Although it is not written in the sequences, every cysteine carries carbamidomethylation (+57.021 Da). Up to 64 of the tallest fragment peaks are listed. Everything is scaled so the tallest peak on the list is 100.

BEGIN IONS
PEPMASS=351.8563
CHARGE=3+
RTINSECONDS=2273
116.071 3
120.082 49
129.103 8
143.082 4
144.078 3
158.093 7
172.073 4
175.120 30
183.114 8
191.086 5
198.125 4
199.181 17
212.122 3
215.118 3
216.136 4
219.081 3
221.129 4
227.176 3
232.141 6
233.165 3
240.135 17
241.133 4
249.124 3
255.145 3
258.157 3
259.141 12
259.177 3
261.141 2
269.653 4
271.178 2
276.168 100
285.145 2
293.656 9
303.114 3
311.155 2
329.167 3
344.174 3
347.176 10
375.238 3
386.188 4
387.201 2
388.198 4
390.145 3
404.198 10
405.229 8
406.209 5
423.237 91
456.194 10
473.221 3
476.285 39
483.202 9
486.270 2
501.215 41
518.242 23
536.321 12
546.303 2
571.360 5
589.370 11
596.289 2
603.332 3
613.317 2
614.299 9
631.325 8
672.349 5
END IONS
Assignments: 120.08 imm(F), 144.08 int. GN-CO, 158.09 y1-NH3, 172.07 int. GN, 175.12 y1, 191.09 int. SM-CO, 198.13 b2-H2O, 212.12 y3^2, 216.14 b2, 219.08 int. SM, 221.13 int. FT-CO, 249.12 int. FT, 258.16 y2-H2O, 259.14 y2-NH3, 276.17 y2, 303.11 int. MGN, 329.17 b3-H2O, 347.18 b3, 386.19 b4-H2O, 390.15 int. SMGN, 404.20 b4, 405.23 y3-H2O, 406.21 y3-NH3, 423.24 y3, 501.22 b5-NH3, 518.24 b5, 536.32 y4, 603.33 a6, 613.32 b6-H2O, 614.30 b6-NH3, 631.33 b6
Possible peptides:
* KSMGNLFTR | 99%
Mods: none | Chemical formula: C45H76N14O13S | Calculated monoisotopic mass: 1052.5437 Da | Matched intensity: 70% | Protein match: V-type proton ATPase subunit C 2 (ATP6V1C2, Q8NEY4) | Location: 155-163 | Organism: Homo sapiens | Residues whose order the peaks leave open: K1-S2

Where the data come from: This one is from Homo sapiens. The proteins were cleaved with trypsin. Fragmentation used: HCD.